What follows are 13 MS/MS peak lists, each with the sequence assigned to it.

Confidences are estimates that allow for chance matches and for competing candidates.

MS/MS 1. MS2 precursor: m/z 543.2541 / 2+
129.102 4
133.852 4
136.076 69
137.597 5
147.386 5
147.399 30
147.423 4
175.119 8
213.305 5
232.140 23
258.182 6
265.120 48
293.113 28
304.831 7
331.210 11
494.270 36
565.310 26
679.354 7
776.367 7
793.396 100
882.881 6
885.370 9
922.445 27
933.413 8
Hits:
  YENNAYVGR, confident, 99%
Formula: C47H68N14O16
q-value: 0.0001
Annotated peaks: imm(Y) = 136.076, y1 = 175.119, y2 = 232.140, a2 = 265.120, b2 = 293.113, y3 = 331.210, y4 = 494.270, y5 = 565.310, y6 = 679.354, y7-NH3 = 776.367, y7 = 793.396, y8 = 922.445

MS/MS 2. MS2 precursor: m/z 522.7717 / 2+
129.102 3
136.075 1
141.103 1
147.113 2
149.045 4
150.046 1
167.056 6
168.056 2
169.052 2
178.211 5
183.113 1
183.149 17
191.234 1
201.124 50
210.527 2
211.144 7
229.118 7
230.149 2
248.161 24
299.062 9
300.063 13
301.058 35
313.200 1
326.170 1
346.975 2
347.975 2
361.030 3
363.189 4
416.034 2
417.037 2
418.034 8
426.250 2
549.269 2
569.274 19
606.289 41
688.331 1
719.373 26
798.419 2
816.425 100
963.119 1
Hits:
  DLPLGWDTK, confident, 99%
Formula: C48H73N11O15
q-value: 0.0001
Annotated peaks: y1-H2O = 129.102, y1 = 147.113, LP-CO internal = 183.149, a2 = 201.124, LP internal = 211.144, b2 = 229.118, y2-H2O = 230.149, y2 = 248.161, b3 = 326.170, y3 = 363.189, y4 = 549.269, PLGWD internal = 569.274, y5 = 606.289, y6 = 719.373, y7-H2O = 798.419, y7 = 816.425

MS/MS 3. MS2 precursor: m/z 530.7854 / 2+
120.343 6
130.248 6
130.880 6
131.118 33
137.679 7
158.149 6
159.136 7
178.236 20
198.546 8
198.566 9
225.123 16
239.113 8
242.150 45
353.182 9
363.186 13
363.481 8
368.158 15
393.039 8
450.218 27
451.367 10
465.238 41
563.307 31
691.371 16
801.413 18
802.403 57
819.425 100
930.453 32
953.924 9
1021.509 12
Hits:
  LQQQLSSEK, confident, 99%
Formula: C44H77N13O17
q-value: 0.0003
Species: Trichoplusia ni
Annotated peaks: b2-NH3 = 225.123, b2 = 242.150, b3-NH3 = 353.182, y3 = 363.186, y4 = 450.218, y8-H2O²⁺ = 465.238, y5 = 563.307, y6 = 691.371, y7-H2O = 801.413, y7-NH3 = 802.403, y7 = 819.425, y8-NH3 = 930.453

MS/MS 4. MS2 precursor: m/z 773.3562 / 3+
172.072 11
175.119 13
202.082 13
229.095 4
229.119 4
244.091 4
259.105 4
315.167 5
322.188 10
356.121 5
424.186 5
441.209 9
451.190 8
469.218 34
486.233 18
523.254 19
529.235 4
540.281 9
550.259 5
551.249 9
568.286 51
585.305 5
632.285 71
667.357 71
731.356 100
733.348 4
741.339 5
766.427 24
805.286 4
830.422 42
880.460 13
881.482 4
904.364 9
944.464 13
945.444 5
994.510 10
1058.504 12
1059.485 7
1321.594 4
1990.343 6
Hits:
  GNSNLVVENADM[Oxidation]NNVVYM[Oxidation]FR, confident, 99%
Formula: C97H152N28O34S2
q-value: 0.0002
Species: Trichoplusia ni
Annotated peaks: b2 = 172.072, y1 = 175.119, NS internal = 202.082, NN internal = 229.095, VE internal = 229.119, EN internal = 244.091, b3 = 259.105, SNL internal = 315.167, y2 = 322.188, b4-NH3 = 356.121, y3 = 469.218, b5 = 486.233, y4-CH4SO = 568.286, b6 = 585.305, y4 = 632.285, y5-CH4SO = 667.357, y5 = 731.356, y6-CH4SO = 766.427, y6 = 830.422, y7 = 944.464, y8-CH4SO = 994.510, y8 = 1058.504

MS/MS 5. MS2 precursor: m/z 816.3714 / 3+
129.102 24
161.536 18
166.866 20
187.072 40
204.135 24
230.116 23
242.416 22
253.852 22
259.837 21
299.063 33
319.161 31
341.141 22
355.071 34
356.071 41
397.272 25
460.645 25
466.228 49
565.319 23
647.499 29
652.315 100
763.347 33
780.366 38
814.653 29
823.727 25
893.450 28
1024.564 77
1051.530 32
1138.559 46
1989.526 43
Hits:
  GEATVTYEDSNAASSAIQWFDGK, probable, 90%
Formula: C106H155N27O40
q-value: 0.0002
Annotated peaks: y1-H2O = 129.102, b2 = 187.072, y2 = 204.135, a3 = 230.116, y3 = 319.161, b4-H2O = 341.141, y4 = 466.228, y5 = 652.315, y6-NH3 = 763.347, y6 = 780.366, y7 = 893.450, y9 = 1051.530, y10 = 1138.559

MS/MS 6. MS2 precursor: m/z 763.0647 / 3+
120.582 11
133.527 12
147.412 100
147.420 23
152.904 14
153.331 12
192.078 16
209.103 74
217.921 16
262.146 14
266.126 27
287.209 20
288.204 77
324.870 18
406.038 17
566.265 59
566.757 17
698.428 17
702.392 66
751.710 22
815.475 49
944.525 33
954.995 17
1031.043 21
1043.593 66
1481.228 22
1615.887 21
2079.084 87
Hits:
  AHGIGVHSQDEIVELGKNDLR, probable, 90%
Formula: C97H159N31O33
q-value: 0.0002
Species: Trichoplusia ni
Annotated peaks: b2 = 209.103, b3 = 266.126, y2 = 288.204, b11²⁺ = 566.265, y6 = 702.392, y7 = 815.475, y8 = 944.525, y17²⁺ = 954.995, y19-H2O²⁺ = 1031.043, y9 = 1043.593, y19 = 2079.084

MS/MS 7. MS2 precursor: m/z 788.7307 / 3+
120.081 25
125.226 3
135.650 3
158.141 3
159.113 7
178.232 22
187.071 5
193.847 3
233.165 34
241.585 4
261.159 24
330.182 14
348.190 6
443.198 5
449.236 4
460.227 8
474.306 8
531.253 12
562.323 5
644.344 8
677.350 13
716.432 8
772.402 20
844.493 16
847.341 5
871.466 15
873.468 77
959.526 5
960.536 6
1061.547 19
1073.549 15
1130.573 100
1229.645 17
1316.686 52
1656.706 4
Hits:
  ALQM[Oxidation]ALQVVEGM[Oxidation]STPVDLSNTK, probable, 90%
Formula: C99H170N26O36S2
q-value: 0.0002
Species: Trichoplusia ni
Annotated peaks: b4-NH3 = 443.198, y4 = 449.236, b4 = 460.227, b5 = 531.253, y5 = 562.323, b6 = 644.344, y6 = 677.350, b7 = 772.402, b8 = 871.466, y8 = 873.468, y10 = 1061.547

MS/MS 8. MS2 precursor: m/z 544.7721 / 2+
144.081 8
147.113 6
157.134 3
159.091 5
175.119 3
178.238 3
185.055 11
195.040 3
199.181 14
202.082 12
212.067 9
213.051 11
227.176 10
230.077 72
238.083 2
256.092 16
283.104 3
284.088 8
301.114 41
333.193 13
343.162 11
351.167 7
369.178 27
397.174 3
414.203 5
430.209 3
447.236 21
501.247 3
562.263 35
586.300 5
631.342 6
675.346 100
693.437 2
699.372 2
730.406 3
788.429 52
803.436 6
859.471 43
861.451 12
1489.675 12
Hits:
  DNALLDNWK, confident, 99%
Formula: C48H73N13O16
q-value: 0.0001
Species: Trichoplusia ni
Annotated peaks: y1 = 147.113, imm(W) = 159.091, LL-CO internal = 199.181, a2 = 202.082, b2-H2O = 212.067, b2-NH3 = 213.051, LL internal = 227.176, b2 = 230.077, b3-H2O = 283.104, b3-NH3 = 284.088, b3 = 301.114, y2 = 333.193, LDN internal = 343.162, b4-NH3 = 397.174, b4 = 414.203, y3-NH3 = 430.209, y3 = 447.236, y4 = 562.263, y5 = 675.346, y6 = 788.429, y7 = 859.471

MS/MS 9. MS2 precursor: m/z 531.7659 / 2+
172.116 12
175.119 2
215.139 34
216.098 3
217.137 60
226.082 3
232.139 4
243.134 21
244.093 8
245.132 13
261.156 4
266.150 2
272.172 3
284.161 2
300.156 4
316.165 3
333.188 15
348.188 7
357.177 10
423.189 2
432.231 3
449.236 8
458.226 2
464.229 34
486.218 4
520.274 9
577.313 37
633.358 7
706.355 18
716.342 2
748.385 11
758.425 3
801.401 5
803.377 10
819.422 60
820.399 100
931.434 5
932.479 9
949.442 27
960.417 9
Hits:
  LENELMTGR, confident, 99%
Formula: C43H75N13O16S
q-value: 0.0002
Annotated peaks: y1 = 175.119, a2 = 215.139, EN-CO internal = 216.098, LM-CO internal = 217.137, EN-H2O internal = 226.082, y2 = 232.139, b2 = 243.134, EN internal = 244.093, LM internal = 245.132, y3-NH3 = 316.165, y3 = 333.188, b3 = 357.177, a4 = 458.226, y4 = 464.229, b4 = 486.218, y5 = 577.313, y6 = 706.355, y7-NH3 = 803.377, y7 = 820.399, y8-H2O = 931.434, y8 = 949.442

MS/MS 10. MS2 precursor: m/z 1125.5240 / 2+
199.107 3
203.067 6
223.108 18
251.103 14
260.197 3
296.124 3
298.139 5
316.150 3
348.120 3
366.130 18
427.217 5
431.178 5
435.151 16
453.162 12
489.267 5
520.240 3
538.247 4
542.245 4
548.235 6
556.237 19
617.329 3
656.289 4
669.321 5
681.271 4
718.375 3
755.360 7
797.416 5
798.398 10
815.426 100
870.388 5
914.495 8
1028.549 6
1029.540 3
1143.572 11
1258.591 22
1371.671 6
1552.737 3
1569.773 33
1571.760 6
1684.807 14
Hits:
  SYDSIDPTIDDNVPTQNDIK, confident, 99%
Formula: C95H148N24O39
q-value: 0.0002
Species: Trichoplusia ni
Annotated peaks: PT internal = 199.107, DS internal = 203.067, a2 = 223.108, b2 = 251.103, y2 = 260.197, DSI-H2O internal = 298.139, DSI internal = 316.150, b3-H2O = 348.120, b3 = 366.130, IDPT internal = 427.217, DSID internal = 431.178, b4-H2O = 435.151, b4 = 453.162, y4 = 489.267, PTIDD internal = 542.245, b5-H2O = 548.235, PTQND internal = 556.237, y5 = 617.329, PTIDDN internal = 656.289, PTQNDI internal = 669.321, b6 = 681.271, y6 = 718.375, y7-H2O = 797.416, y7-NH3 = 798.398, y7 = 815.426, y8 = 914.495, y9 = 1028.549, y10 = 1143.572, y11 = 1258.591, y12 = 1371.671, y14-NH3 = 1552.737, y14 = 1569.773, y15 = 1684.807

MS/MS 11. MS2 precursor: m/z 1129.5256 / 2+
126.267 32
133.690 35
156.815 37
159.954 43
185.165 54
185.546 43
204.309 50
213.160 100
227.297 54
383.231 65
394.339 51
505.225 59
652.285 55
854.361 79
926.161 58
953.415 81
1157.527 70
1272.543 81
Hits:
  LVSTISDGNVDGFVSDFEDNK, probable, 90%
Formula: C97H148N24O38
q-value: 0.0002
Species: Trichoplusia ni
Annotated peaks: a2 = 185.165, b2 = 213.160, b4-H2O = 383.231, y4 = 505.225, y5 = 652.285, y7 = 854.361, y8 = 953.415, y10 = 1157.527, y11 = 1272.543

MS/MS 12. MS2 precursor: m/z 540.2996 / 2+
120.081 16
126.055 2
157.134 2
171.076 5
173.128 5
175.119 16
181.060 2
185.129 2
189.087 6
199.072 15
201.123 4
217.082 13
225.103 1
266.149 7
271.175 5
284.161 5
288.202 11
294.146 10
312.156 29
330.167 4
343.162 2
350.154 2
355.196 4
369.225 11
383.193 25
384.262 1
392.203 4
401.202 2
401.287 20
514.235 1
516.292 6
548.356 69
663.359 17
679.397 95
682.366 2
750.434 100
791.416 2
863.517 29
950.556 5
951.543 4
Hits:
  ESLAMFLIR, confident, 99%
Formula: C49H82N12O13S
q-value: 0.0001
Annotated peaks: imm(F) = 120.081, LA-CO internal = 157.134, SL-CO internal = 173.128, y1 = 175.119, LA internal = 185.129, a2 = 189.087, b2-H2O = 199.072, SL internal = 201.123, b2 = 217.082, y2-NH3 = 271.175, y2 = 288.202, b3-H2O = 312.156, b3 = 330.167, AMF internal = 350.154, b4-H2O = 383.193, y3-NH3 = 384.262, MFL internal = 392.203, b4 = 401.202, y3 = 401.287, b5-H2O = 514.235, y4 = 548.356, y5 = 679.397, y6 = 750.434, y7 = 863.517, y8 = 950.556

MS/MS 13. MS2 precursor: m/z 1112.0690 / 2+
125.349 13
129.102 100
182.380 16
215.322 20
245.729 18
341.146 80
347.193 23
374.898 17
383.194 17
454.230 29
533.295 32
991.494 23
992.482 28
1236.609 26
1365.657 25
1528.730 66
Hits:
  LKPENIYENNQLAYSVAEK, probable, 90%
Formula: C99H155N25O33
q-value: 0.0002
Species: Trichoplusia ni
Annotated peaks: y1-H2O = 129.102, PEN internal = 341.146, y3 = 347.193, PENI internal = 454.230, y5 = 533.295, y17²⁺ = 991.494, y11 = 1236.609, y12 = 1365.657, y13 = 1528.730

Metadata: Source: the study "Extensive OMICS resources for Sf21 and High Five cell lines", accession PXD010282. Species listed for the study: Spodoptera frugiperda and Trichoplusia ni. Proteins were proteolysed with trypsin. Fragment m/z values are singly charged equivalents where a charge could be assigned, and as recorded otherwise.